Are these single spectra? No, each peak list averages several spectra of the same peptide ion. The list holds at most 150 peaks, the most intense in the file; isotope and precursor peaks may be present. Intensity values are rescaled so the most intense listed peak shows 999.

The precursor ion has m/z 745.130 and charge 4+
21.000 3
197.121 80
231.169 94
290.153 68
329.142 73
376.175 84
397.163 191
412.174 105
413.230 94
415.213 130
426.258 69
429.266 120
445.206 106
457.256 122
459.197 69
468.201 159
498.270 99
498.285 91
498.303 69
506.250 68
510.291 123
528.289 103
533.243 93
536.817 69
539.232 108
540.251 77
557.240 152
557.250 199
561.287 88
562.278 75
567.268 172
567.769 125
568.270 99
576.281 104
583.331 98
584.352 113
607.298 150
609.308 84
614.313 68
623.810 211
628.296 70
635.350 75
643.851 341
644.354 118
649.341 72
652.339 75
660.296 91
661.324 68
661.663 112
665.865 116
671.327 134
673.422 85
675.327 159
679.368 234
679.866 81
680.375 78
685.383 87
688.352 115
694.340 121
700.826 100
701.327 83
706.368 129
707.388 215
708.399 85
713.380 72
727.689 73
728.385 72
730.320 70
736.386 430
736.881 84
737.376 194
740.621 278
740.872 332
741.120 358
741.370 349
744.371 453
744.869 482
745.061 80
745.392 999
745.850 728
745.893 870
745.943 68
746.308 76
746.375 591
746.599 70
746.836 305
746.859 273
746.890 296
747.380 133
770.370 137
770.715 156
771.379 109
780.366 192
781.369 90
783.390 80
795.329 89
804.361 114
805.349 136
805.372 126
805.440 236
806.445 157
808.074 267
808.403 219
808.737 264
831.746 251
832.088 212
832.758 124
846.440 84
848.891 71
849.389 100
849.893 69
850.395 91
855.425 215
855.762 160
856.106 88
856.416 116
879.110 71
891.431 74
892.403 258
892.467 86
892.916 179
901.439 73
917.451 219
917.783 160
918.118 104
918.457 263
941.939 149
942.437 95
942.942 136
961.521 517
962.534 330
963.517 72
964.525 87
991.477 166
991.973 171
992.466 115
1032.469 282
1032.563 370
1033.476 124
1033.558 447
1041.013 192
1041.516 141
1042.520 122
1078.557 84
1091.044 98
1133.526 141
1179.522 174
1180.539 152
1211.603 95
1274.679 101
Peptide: QVDAAAIEVVVVSHGEC[+57.0215]AAAMRPDLVGGR 99%
Modified residues: carbamidomethylation on C17
Theoretical neutral mass: 2976.4910 Da
Bonds covered: 14 of 28
Matched peaks: y7 713.380 | y15++ 780.366 | y16++ 848.891 | y17++ 892.403 | y18++ 941.939 | y18+++ 628.296 | y19++ 991.477 | y19+++ 661.324 | y20++ 1041.013 | y20+++ 694.340 | y22+++ 770.370 | y23++ 1211.603 | y23+++ 808.074 | y24+++ 831.746 | y25+++ 855.425 | y26+++ 879.110 | y27+++ 917.451 | b18++ 918.457 | b4-NH3 397.163 | b5-NH3 468.201 | b6-NH3 539.232 | b11-NH3 1078.557 | precursor-H2O++++ 740.621 | precursor-NH3++++ 740.872 | int. DAAA 329.142 | int. AIEV 413.230 | y19+++ M+1 661.663 | precursor-NH3++++ M+1 741.120 | precursor-NH3++++ M+2 741.370 | y22+++ M+1 770.715 | y23+++ M+1 808.403 | y23+++ M+2 808.737 | y24+++ M+1 832.088 | y16++ M+1 849.389 | y16++ M+2 849.893 | y16++ M+3 850.395 | y25+++ M+1 855.762 | y25+++ M+2 856.106 | y17++ M+1 892.916 | y27+++ M+1 917.783 | y27+++ M+2 918.118 | y18++ M+1 942.437 | y18++ M+2 942.942 | y19++ M+1 991.973 | y19++ M+2 992.466 | y20++ M+1 1041.516

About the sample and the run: This sample is of Zea mays origin. Peptides were fragmented with CID.